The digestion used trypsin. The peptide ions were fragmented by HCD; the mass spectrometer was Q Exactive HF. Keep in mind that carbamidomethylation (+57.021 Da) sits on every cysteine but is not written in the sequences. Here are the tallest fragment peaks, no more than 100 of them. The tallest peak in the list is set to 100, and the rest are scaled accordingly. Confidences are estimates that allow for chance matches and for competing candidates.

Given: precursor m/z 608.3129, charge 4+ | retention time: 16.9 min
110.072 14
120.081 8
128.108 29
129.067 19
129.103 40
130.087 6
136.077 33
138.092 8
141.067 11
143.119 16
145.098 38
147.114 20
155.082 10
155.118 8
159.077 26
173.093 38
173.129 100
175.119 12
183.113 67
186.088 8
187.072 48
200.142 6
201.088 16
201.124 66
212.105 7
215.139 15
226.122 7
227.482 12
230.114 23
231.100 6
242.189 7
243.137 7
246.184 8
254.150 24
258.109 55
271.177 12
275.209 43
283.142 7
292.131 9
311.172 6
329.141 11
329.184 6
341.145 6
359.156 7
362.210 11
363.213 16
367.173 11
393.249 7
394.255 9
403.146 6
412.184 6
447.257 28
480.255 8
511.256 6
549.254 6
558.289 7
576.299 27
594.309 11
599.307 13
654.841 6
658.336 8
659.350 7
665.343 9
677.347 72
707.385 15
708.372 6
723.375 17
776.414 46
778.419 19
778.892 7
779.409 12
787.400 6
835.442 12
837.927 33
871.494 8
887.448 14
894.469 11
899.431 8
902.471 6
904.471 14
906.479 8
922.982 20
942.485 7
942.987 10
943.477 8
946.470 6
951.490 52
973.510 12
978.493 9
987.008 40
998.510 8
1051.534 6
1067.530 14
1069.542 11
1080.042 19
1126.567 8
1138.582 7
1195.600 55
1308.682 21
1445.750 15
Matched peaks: 173.129: a2; 677.347: y6; 183.113: b2-H2O; 201.124: b2; 258.109: internal AGE; 1195.600: y11; 951.490: y18^2; 187.072: internal GE; 776.414: y7; 275.209: y2; 129.103: y1-H2O; 987.008: y19^2; 173.093: internal TA; 145.098: internal TA-CO; 837.927: y15^2; 136.077: Imm-Y; 447.257: y4; 576.299: y5; 159.077: internal GE-CO; 254.150: b3-H2O; 230.114: internal TQ; 1308.682: y12; 147.114: y1; 922.982: y17^2; 129.067: internal AG; 1080.042: y21^2; 723.375: y13^2; 201.088: internal EA; 215.139: internal IT; 1445.750: y13; 1067.530: y9; 904.471: y8; 887.448: y8-NH3; 110.072: Imm-H; 367.173: internal TQH; 894.469: y16^2; 942.987: y18-NH3^2; 155.082: internal TA-H2O; 978.493: y19-NH3^2; 292.131: internal YQ; 480.255: internal ITQH; 186.088: internal AGG; 658.336: y19^3; 212.105: internal TQ-H2O; 359.156: internal TAGE; 1138.582: y10; 558.289: y5-H2O; 778.892: y14-NH3^2; 942.485: y18-H2O^2; 329.184: b4; 787.400: y14^2; 130.087: y1-NH3; 403.146: internal TEGD; 231.100: internal TE; 654.841: y12^2; 311.172: b4-H2O; 1051.534: y20^2; 511.256: b6-H2O
Top hit: VTAGEAGGITQHIGAYQVTEGDKK (99%)
PTMs: none | Calculated monoisotopic mass: 2429.2187 Da | Explained intensity: 77% | Backbone bonds with an ion: 21 of 23